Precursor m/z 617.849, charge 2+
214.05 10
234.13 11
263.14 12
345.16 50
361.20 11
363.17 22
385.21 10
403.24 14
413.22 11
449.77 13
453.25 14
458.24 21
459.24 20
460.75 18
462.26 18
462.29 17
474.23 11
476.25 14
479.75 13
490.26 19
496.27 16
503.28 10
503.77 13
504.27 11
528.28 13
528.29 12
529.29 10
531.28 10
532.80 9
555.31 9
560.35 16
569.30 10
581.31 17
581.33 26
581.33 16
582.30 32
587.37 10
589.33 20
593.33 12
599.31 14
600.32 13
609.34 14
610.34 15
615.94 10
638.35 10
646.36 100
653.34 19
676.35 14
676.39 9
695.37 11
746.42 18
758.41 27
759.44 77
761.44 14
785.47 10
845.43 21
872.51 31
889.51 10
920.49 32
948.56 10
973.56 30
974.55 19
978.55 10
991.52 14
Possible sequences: {"NFTILGVSLDR": "90%"}
Modifications: none
Bonds covered: 6 of 10
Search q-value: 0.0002
Observed mass: 1233.683 Da
Order not shown by the fragments: N1-F2, S8-R11
Assignments:
- 646.36: b6
- 759.44: y7
- 345.16: b3-H2O
- 872.51: y8
- 973.56: y9
- 363.17: b3
- 458.24: b4-H2O
- 589.33: b5
- 490.26: y4
- 476.25: b4
- 609.34: p-NH3++
- 234.13: a2

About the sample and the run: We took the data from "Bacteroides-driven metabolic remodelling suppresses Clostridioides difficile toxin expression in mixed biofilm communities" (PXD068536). In terms of species, the sample is from Phocaeicola dorei CL02T00C15. Sample details: strain: CL02T00C15; medium: SAB+ broth. Proteolysis was carried out with trypsin. Instrument used: timsTOF Pro.